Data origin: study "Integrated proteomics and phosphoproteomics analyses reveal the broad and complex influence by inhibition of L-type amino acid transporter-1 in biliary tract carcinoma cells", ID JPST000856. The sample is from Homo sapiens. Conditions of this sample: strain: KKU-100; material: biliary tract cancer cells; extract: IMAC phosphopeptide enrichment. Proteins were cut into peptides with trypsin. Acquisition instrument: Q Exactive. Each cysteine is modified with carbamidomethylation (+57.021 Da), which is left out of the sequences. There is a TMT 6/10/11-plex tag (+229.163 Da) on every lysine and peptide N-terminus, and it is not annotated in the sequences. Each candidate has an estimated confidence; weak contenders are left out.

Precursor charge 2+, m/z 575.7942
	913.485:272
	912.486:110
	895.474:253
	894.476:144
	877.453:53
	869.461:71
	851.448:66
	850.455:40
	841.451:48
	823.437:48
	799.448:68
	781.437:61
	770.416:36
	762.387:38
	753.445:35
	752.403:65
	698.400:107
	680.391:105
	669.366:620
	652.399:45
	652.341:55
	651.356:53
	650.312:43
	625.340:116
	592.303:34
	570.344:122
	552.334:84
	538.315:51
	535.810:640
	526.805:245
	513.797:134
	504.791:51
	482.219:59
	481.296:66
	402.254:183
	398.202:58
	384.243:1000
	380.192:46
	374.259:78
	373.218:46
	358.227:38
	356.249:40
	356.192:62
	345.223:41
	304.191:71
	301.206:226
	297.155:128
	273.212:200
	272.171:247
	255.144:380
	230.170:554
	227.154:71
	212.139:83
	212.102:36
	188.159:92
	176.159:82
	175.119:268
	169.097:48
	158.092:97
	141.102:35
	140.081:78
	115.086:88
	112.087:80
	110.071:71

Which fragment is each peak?
  175.119 y1
  272.171 y2
  373.218 y3
  669.366 y6
  301.206 b1
  482.219 b2
  650.312 b4
  158.092 y1-17
  255.144 y2-17
  356.192 y3-17
  651.356 y6-18
  652.341 y6-17
  752.403 y7-98
  384.243 b2-98
  481.296 b3-98
  552.334 b4-98
  680.391 b5-98
  781.437 b6-98
  273.212 a1
  526.805 prec-98^2
  141.102 internal-PA-28
  169.097 internal-PA
  297.155 internal-PAQ
  398.202 internal-PAQT
  112.087 imm. R-17
  230.170 tag ion

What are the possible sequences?
* AT(ph)PAQTPR	secure

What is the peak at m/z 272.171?
The peak at m/z 272.171 comes from y2, that is, the last 2 residues (PR), charge 1+.